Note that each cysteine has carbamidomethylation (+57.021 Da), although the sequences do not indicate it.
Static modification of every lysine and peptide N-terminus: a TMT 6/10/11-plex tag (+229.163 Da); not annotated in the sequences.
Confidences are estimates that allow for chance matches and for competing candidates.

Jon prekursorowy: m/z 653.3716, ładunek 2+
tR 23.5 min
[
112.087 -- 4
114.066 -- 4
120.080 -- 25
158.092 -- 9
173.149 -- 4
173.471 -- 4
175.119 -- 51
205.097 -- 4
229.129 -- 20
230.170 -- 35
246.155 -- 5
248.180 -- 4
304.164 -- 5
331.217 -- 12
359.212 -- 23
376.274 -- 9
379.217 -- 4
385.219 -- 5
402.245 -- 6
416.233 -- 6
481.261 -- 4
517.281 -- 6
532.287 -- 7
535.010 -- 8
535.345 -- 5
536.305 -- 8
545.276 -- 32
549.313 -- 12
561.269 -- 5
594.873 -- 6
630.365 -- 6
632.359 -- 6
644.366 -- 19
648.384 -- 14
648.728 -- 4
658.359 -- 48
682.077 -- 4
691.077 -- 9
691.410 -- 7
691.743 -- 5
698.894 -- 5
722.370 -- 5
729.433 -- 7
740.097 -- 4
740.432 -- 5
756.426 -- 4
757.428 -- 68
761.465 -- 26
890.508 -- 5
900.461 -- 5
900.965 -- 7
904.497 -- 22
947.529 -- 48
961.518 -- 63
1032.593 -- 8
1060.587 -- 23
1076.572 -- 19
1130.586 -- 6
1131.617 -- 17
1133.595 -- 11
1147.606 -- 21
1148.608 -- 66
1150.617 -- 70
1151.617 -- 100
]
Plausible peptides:
- EGELVFGVAR	very high
Modified residues: only the fixed ones; Formula: C56[13C]4H97N14[15N]O17; Precursor error: -0.4 ppm; Bonds covered: 9 of 9; Taxon: Chaetomium thermophilum
Peak annotations:
ion	m/z
imm R-NH3	112.087
imm F	120.080
y1-NH3	158.092
y1	175.119
int. FG	205.097
y2-NH3	229.129
intact tag	230.170
y2	246.155
int. VFG	304.164
a1	331.217
b1	359.212
y4-NH3	385.219
y4	402.245
b2	416.233
a3	517.281
y5-NH3	532.287
b3	545.276
y5	549.313
a4	630.365
precursor-H2O^2+	644.366
y6	648.384
b4	658.359
a5	729.433
b5	757.428
y7	761.465
y8	890.508
b6	904.497
y9	947.529
b7	961.518
a8	1032.593
b8	1060.587
b9	1131.617

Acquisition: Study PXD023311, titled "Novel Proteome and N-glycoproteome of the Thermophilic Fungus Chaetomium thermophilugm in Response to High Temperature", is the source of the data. The biological material was derived from Thermochaetoides thermophila. Digestion: trypsin. Fragmentation was carried out by HCD, with Q Exactive Plus as the instrument.